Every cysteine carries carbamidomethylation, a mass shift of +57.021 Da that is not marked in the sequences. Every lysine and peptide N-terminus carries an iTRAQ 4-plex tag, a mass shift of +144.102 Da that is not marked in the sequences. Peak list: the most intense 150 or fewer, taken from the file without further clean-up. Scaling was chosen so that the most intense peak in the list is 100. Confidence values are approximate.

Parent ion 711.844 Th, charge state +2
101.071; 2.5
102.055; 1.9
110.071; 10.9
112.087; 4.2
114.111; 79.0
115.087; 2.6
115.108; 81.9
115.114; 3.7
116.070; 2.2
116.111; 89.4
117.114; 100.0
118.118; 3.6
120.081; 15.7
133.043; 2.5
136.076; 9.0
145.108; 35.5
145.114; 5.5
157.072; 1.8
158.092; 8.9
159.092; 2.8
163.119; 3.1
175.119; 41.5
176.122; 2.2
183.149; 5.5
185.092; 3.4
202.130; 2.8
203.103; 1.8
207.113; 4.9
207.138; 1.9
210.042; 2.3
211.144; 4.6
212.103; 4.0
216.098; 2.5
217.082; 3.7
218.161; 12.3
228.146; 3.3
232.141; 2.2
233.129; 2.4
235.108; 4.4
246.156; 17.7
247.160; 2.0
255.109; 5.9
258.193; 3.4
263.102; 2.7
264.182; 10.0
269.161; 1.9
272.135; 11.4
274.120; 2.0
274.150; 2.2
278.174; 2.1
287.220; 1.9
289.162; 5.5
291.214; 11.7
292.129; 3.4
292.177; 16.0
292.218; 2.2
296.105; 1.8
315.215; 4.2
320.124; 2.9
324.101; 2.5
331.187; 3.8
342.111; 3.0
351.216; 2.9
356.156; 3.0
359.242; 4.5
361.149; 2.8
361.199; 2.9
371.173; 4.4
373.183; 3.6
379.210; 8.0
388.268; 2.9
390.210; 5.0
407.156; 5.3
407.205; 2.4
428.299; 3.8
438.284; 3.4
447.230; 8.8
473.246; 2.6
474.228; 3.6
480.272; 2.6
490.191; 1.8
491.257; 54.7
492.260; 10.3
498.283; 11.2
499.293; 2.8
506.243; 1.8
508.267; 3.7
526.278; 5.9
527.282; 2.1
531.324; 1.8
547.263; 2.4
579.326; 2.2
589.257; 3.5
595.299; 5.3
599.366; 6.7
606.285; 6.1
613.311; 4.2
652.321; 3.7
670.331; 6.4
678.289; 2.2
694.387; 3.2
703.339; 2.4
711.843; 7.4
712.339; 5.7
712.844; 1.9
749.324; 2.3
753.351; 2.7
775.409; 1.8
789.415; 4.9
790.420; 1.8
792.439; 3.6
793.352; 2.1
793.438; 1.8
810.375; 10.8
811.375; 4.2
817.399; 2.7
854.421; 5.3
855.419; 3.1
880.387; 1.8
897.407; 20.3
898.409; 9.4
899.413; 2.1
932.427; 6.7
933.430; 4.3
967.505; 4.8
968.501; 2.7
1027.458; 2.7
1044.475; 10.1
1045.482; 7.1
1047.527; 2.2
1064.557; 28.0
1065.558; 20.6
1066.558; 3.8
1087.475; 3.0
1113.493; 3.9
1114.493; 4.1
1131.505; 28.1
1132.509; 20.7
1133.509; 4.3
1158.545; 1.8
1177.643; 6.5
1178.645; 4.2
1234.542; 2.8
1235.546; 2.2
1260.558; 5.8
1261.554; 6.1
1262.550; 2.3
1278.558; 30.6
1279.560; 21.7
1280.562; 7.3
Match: FSFSGFDTTNR (confidence 0.99)
Chemical formula: C61[13C]3H91N16[15N]O20 | Backbone bonds with an ion: 10 of 10 | Neutral mass: 1421.673 Da | Peptide ends: one end was not made by the enzyme | Residues the ladder does not order: none
Matched peaks: immonium R-NH3 112.087, reporter ion 114.111, reporter ion 115.108, reporter ion 115.114, reporter ion 116.111, reporter ion 117.114, reporter ion isotope 118.118, immonium F 120.081, intact tag 145.108, y1-NH3 158.092, y1 175.119, y1 isotope 176.122, internal-TT-H2O 185.092, internal-TT 203.103, internal-SF-CO 207.113, internal-TN 216.098, internal-DT 217.082, internal-SF 235.108, internal-FD 263.102, a1 264.182, y2-NH3 272.135, internal-FSG-H2O 274.120, y2 289.162, internal-FSG 292.129, b1 292.177, internal-GFD 320.124, a2 351.216, b2-H2O 361.199, y3-NH3 373.183, b2 379.210, y3 390.210, internal-SGFD 407.156, y4-H2O 473.246, y4-NH3 474.228, y4 491.257, y4 isotope 492.260, a3 498.283, b3-H2O 508.267, b3 526.278, b3 isotope 527.282, y5-NH3 589.257, b4-H2O 595.299, y5 606.285, b4 613.311, b5-H2O 652.321, b5 670.331, prec++ 711.843, prec++ isotope 712.339, prec++ 2nd isotope 712.844, y6 753.351, y7-NH3 793.352, y7 810.375, y7 isotope 811.375, b6 817.399, y8-NH3 880.387, y8 897.407, y8 isotope 898.409, y8 2nd isotope 899.413, b7 932.427, b7 isotope 933.430, y9 1044.475, y9 isotope 1045.482, y10-H2O 1113.493, y10-H2O isotope 1114.493, y10 1131.505, y10 isotope 1132.509, y10 2nd isotope 1133.509

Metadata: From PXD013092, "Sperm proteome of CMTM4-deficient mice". The sample analysed here came from Mus musculus. Sample conditions: material: sperm; itraq mix: Cmtm4 knockout and wild type. Proteolysis was carried out with trypsin. The mass spectrometer was Q Exactive.